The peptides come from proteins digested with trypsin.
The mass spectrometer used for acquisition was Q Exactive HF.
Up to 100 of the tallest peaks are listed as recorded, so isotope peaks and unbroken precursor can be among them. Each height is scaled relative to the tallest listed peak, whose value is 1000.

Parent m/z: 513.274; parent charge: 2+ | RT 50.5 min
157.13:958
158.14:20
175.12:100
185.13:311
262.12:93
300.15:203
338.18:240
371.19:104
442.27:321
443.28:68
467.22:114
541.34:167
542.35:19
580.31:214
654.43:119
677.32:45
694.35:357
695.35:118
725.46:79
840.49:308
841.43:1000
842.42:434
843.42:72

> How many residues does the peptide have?
The peptide has 8 residues.

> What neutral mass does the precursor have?
1024.533 Da = 2 × (m/z − 1.00728).

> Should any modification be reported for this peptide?
None.

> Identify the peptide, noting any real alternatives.
AIFNLEYR
Confidence: confident, 99%
Next best: none in contention

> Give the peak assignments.
175.12 y(1)+, 338.18 y(2)+, 467.22 y(3)+, 580.31 y(4)+, 694.35 y(5)+, 185.13 b(2)+, 677.32 y(5)-NH3+, 157.13 a(2)+, 262.12 int. FN, 158.14 a(2)+ 13C, 695.35 y(5)+ 13C

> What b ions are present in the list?
b2.

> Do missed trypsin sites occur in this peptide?
No missed sites.

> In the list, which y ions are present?
y1, y2, y3, y4 and y5.

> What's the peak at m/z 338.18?
m/z 338.18 is due to y(2)+, that is, the last 2 residues (YR), charge 1+.